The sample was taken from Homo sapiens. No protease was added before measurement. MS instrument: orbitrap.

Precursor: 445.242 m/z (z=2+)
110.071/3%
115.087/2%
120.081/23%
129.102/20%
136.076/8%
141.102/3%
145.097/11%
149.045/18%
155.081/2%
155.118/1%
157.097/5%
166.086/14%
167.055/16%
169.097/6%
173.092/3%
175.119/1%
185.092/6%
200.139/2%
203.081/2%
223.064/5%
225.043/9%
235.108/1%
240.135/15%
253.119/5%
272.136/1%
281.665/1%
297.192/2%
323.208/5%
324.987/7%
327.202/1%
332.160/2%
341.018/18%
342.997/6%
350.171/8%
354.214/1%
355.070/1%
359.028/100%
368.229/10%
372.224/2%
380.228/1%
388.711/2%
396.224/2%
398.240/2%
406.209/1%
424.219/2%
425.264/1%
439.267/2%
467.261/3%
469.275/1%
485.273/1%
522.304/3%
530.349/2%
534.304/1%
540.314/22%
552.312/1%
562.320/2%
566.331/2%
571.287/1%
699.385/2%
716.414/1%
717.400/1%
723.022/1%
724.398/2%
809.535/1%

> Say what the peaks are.
166.086 → y1
253.119 → y2
350.171 → y3
173.092 → b2
398.240 → b4
469.275 → b5
540.314 → b6
724.398 → b8
235.108 → y2-H2O
332.160 → y3-H2O
571.287 → y6-H2O
699.385 → y7-H2O
155.081 → b2-H2O
380.228 → b4-H2O
522.304 → b6-H2O
145.097 → a2
240.135 → int. PAA
297.192 → int. AKP
368.229 → int. AKPA
424.219 → int. PAAPS
120.081 → immonium F

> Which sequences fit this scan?
1) TAKPAAPSF, near certain, 99%